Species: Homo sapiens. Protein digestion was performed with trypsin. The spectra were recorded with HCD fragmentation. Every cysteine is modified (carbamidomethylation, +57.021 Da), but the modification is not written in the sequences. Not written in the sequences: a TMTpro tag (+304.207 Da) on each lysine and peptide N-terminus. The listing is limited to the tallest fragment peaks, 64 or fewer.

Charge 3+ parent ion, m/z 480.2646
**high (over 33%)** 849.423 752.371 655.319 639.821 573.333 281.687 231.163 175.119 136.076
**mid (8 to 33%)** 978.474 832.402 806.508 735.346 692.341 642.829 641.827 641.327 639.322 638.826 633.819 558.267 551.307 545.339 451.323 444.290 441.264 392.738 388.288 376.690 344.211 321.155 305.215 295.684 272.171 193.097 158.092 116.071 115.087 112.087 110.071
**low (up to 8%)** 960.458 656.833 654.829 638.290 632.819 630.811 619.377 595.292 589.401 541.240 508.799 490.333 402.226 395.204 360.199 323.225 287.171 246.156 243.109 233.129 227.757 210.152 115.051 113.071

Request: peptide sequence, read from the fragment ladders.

Precursor m/z 480.2646 at 3+ works out to 1437.772 Da neutral mass.

From a start of water plus a proton (19.018), the y ions read from the C-terminal end:
y1 175.119: +156.101 = R
y3 395.204: +220.085 = a gap, perhaps G + Y
y4 558.267: +163.063 = Y
y5 655.319: +97.052 = P
y6 752.371: +97.052 = P
y7 849.423: +97.052 = P
y8 978.474: +129.051 = E
The last y ion falls 460.31 short of MH+, which corresponds to R with the terminal +304.21

These singly charged ions give only part of the sequence: REPPPY<220.085>R.

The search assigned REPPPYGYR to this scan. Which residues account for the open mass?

The gap of 220.085 is GY, calculated 220.085.
Total: 1437.769 Da calculated, 1437.772 Da from the precursor.

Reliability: 99%
Ion assignments:
y1	175.119
y3	395.204
y4	558.267
y5	655.319
y6	752.371
y6(2+)	376.690
y7	849.423
y8	978.474
b1(2+)	231.163
b2(2+)	295.684
b3(2+)	344.211
b4(2+)	392.738
b5(2+)	441.264
b7(2+)	551.307
y1-17	158.092
y2-17	321.155
y4-17	541.240
y5-17	638.290
y6-17	735.346
y7-17	832.402
y8-18	960.458
b2-17	573.333
b2-17(2+)	287.171
imm(R-17)	112.087
imm(Y)	136.076
whole tag	305.215